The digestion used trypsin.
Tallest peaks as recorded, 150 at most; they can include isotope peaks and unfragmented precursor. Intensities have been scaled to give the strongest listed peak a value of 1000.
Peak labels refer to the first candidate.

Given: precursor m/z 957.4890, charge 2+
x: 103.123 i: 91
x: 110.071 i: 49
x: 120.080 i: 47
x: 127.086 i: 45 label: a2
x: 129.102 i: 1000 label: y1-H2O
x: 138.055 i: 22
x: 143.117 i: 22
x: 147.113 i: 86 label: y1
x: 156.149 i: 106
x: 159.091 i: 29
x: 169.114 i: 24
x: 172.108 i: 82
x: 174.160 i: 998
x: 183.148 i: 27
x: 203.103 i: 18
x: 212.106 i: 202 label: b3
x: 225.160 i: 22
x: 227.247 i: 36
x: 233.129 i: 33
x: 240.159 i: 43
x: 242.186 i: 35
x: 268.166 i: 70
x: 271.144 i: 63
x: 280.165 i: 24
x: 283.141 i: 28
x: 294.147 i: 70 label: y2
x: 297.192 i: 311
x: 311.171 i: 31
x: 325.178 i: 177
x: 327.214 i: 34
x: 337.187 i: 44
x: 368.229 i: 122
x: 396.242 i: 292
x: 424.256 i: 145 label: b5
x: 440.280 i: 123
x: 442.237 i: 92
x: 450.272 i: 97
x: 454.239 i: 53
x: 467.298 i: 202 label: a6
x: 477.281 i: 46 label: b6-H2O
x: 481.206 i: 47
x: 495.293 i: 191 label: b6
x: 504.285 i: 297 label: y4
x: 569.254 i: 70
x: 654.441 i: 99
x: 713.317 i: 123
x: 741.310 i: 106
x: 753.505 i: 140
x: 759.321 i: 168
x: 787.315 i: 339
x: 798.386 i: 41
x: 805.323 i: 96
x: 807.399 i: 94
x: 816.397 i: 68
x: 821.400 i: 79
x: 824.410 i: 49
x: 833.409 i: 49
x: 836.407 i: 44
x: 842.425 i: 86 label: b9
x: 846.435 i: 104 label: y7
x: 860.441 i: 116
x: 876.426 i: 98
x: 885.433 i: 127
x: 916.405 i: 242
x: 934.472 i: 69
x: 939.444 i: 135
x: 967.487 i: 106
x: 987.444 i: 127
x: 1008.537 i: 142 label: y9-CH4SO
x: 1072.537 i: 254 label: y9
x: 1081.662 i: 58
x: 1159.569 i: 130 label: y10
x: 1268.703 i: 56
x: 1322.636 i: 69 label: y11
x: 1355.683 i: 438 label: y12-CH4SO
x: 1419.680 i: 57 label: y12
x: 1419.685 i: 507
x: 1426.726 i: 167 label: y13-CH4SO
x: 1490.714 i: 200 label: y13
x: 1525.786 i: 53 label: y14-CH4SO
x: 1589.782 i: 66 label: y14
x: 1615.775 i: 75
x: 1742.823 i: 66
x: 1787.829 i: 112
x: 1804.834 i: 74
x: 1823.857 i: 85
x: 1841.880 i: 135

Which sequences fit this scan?
GPGLVAPYSPEINDPIM[Oxidation]K (near certain, 99%)